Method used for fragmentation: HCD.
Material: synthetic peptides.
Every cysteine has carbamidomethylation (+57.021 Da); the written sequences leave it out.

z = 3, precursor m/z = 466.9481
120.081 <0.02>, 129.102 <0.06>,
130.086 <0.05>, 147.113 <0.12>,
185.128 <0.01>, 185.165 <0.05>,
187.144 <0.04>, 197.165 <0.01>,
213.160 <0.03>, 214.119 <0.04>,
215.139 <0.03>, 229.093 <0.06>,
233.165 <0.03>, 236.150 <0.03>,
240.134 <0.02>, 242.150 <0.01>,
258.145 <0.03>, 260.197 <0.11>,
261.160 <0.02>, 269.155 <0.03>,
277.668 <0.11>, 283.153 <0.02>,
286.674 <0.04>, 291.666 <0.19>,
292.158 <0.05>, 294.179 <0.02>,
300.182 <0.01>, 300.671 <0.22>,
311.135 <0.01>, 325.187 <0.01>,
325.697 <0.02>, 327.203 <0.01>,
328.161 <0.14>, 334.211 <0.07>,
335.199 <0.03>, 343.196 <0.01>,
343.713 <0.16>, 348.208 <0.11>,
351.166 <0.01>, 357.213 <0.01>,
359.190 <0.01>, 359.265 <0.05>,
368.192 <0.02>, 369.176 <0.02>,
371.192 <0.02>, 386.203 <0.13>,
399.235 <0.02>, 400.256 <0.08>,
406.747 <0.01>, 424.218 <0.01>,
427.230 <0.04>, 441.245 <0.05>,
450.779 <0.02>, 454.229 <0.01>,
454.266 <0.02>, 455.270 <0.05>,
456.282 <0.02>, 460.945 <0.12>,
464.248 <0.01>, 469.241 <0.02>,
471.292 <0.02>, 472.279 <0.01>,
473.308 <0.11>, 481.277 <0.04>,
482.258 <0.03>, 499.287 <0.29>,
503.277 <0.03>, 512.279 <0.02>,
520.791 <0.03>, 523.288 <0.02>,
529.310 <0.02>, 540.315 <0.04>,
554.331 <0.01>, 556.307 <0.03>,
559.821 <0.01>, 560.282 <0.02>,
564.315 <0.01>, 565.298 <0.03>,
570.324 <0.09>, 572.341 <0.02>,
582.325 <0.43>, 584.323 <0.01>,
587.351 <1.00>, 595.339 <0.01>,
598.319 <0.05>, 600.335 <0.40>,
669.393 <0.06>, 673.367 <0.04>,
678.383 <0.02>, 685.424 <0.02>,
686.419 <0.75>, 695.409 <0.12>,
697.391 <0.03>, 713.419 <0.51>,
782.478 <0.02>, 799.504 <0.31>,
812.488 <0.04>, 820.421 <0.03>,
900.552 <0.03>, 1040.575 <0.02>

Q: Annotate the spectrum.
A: 147.113 y1 +K | 260.197 y2 +L | 359.265 y3 +V | 473.308 y4 +N | 587.351 y5 +N | 294.179 y5++ | 686.419 y6 +V | 343.713 y6++ | 799.504 y7 +L | 400.256 y7++ | 900.552 y8 +T | 450.779 y8++ | 258.145 b2 +KE | 386.203 b3 +Q | 499.287 b4 +L | 600.335 b5 +T | 300.671 b5++ | 713.419 b6 +L | 357.213 b6++ | 812.488 b7 +V | 406.747 b7++ | 1040.575 b9 +NN | 520.791 b9++ | 570.324 b10++ +V | 129.102 y1-H2O | 130.086 y1-NH3 | 456.282 y4-NH3 | 669.393 y6-NH3 | 335.199 y6-NH3++ | 782.478 y7-NH3 | 240.134 b2-H2O | 368.192 b3-H2O | 369.176 b3-NH3 | 481.277 b4-H2O | 482.258 b4-NH3 | 582.325 b5-H2O | 291.666 b5-H2O++ | 292.158 b5-NH3++ | 695.409 b6-H2O | 348.208 b6-H2O++ | 512.279 b9-NH3++ | 471.292 a4 | 572.341 a5 | 685.424 a6 | 460.945 precursor-H2O+++ | 185.165 int(LV-CO) | 187.144 int(LT-CO) | 213.160 int(LV) | 214.119 int(VN) | 215.139 int(LT) | 229.093 int(NN) | 242.150 int(QL) | 325.187 int(QLT-H2O) | 327.203 int(LVN) | 328.161 int(VNN) | 343.196 int(QLT) | 371.192 int(EQL) | 427.230 int(VNNV) | 441.245 int(LVNN)

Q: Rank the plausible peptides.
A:
1) KEQLTLVNNVLK (0.99)

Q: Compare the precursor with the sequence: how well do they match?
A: The deviation from the calculated m/z of 466.9487 is -1.2 ppm.

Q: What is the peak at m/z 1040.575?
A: Ion: b9. m/z: 1040.575. Corresponds to the first 9 residues (KEQLTLVNN), charge 1+.

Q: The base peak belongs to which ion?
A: mz=587.351; ion=y5; description=the last 5 residues (NNVLK), charge 1+